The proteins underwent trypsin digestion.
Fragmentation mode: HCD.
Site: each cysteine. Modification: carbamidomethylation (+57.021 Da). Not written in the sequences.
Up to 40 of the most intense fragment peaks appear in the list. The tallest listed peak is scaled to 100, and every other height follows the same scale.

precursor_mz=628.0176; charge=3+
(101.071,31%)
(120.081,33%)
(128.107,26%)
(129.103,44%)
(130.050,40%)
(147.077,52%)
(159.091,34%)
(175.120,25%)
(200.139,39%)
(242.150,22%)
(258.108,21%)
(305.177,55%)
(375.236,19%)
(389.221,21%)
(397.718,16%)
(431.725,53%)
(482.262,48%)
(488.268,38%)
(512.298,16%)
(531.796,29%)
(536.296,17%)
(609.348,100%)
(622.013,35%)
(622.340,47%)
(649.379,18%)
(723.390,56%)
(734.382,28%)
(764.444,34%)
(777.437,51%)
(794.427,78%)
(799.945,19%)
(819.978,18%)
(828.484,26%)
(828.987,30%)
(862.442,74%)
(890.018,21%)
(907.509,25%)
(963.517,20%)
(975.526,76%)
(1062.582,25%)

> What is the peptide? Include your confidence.
[+42.0106]-LQAHLEQLLANPHSLR (confident)

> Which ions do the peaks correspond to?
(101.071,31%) [imm. Q]
(120.081,33%) [?]
(128.107,26%) [a1]
(129.103,44%) [?]
(130.050,40%) [?]
(147.077,52%) [?]
(159.091,34%) [?]
(175.120,25%) [y1]
(200.139,39%) [?]
(242.150,22%) [int. QL]
(258.108,21%) [int. EQ]
(305.177,55%) [y5^2+]
(375.236,19%) [y3]
(389.221,21%) [?]
(397.718,16%) [y7^2+]
(431.725,53%) [b7^2+]
(482.262,48%) [?]
(488.268,38%) [b8^2+]
(512.298,16%) [y4]
(531.796,29%) [?]
(536.296,17%) [b9-NH3^2+]
(609.348,100%) [y5]
(622.013,35%) [prec-H2O^3+]
(622.340,47%) [prec-NH3^3+]
(649.379,18%) [?]
(723.390,56%) [y6]
(734.382,28%) [b6]
(764.444,34%) [?]
(777.437,51%) [?]
(794.427,78%) [y7]
(799.945,19%) [y14^2+]
(819.978,18%) [?]
(828.484,26%) [?]
(828.987,30%) [?]
(862.442,74%) [b7]
(890.018,21%) [?]
(907.509,25%) [y8]
(963.517,20%) [?]
(975.526,76%) [b8]
(1062.582,25%) [?]

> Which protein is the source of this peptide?
Ephrin type-A receptor 1 (EPHA1, P21709), residues 876 to 891.